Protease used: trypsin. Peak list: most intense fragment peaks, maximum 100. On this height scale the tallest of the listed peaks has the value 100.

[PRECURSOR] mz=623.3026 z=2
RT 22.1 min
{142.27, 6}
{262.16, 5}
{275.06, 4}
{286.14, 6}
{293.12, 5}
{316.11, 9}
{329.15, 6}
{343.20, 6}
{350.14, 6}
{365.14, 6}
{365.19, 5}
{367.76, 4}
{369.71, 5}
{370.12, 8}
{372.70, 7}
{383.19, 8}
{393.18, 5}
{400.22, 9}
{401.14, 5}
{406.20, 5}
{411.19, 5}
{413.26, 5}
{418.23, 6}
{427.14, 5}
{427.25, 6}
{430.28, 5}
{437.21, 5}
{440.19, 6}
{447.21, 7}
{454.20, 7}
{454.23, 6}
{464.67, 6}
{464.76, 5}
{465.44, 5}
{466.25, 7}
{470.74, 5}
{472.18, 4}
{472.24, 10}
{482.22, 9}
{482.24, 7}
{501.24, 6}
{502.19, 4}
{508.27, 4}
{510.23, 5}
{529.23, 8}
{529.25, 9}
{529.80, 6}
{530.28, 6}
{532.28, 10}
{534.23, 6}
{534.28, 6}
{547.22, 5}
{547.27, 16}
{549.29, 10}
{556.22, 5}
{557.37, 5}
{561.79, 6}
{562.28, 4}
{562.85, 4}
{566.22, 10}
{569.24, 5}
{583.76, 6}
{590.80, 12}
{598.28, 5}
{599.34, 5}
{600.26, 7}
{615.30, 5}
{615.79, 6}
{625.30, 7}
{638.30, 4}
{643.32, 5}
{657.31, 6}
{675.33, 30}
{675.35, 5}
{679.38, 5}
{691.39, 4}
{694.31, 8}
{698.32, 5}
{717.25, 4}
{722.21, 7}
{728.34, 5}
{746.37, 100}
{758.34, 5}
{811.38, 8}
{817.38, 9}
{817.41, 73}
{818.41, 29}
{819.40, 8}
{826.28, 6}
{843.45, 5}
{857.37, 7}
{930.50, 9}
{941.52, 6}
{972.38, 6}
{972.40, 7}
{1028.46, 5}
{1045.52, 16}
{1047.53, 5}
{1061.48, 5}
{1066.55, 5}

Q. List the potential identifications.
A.
- EADLAAQEEAAK: confident, 99%

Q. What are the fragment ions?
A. y_4 418.23; y_5 547.27; y_6 675.33; y_7 746.37; y_8 817.41; y_10 1045.52; b_3 316.11; b_10 1028.46; y_4-H2O 400.22; b_4-H2O 411.19; b_5-H2O 482.22; internal-AQE 329.15

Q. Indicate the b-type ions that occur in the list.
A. b3 and b10.